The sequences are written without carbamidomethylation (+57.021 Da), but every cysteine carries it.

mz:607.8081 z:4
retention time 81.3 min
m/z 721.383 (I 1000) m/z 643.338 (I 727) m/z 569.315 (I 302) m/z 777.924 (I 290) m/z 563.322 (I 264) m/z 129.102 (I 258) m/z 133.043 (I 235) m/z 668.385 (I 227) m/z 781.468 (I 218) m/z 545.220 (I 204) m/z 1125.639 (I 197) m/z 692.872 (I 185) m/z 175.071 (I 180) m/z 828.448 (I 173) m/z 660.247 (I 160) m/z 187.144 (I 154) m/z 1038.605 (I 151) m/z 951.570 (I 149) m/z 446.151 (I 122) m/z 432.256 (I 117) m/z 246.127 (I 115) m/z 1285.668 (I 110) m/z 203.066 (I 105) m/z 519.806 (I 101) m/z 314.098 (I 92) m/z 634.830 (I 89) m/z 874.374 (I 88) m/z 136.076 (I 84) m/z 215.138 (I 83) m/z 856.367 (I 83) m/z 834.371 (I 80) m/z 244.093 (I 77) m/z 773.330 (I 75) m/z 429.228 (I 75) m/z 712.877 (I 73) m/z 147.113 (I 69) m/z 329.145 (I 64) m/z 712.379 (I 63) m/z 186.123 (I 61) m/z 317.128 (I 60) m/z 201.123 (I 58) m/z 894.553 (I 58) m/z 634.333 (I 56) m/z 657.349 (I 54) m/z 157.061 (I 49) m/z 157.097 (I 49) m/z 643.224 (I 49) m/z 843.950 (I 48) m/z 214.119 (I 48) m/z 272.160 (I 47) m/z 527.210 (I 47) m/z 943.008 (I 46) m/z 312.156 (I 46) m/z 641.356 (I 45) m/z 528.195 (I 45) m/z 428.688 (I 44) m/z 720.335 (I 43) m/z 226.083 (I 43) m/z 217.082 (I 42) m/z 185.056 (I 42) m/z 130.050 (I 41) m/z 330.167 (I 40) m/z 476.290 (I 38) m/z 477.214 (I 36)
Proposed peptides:
  DSENVDITLGVCSSGLLVHREK [0.99]
PTMs: only the fixed ones
Elemental formula: C101H170N30O37S
Precursor mass error: -1.3 ppm
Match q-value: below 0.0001
Protein: Protein 4.1 homolog isoform X1 (LOC113494423, A0A7E5VJS5)
Organism: Trichoplusia ni
Assigned peaks: 147.113 (y1), 432.256 (y3), 569.315 (y4), 668.385 (y5), 781.468 (y6), 894.553 (y7), 951.570 (y8), 476.290 (y8^2+), 1038.605 (y9), 519.806 (y9^2+), 1125.639 (y10), 563.322 (y10^2+), 1285.668 (y11), 643.338 (y11^2+), 429.228 (y11^3+), 692.872 (y12^2+), 721.383 (y13^2+), 777.924 (y14^2+), 828.448 (y15^2+), 203.066 (b2), 446.151 (b4), 545.220 (b5), 660.247 (b6), 773.330 (b7), 874.374 (b8), 129.102 (y1-18), 634.333 (y11-18^2+), 634.830 (y11-17^2+), 712.379 (y13-18^2+), 185.056 (b2-18), 314.098 (b3-18), 527.210 (b5-18), 528.195 (b5-17), 643.224 (b6-17), 856.367 (b8-18), 175.071 (a2), 157.097 (internal GV), 186.123 (internal NV-28), 187.144 (internal IT-28), 214.119 (internal NV), 215.138 (internal IT), 217.082 (internal SE), 226.083 (internal EN-18), 244.093 (internal EN), 272.160 (internal TLG), 312.156 (internal DIT-18), 317.128 (internal GVC), 329.145 (internal NVD), 330.167 (internal DIT), 133.043 (imm(C(cam))), 712.877 (y13-18^2+ iso1)

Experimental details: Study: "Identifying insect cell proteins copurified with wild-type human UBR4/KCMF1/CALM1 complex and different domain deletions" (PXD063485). The analysed material came from Trichoplusia ni. Digestion enzyme: trypsin. Acquired on Orbitrap Exploris 480 with HCD.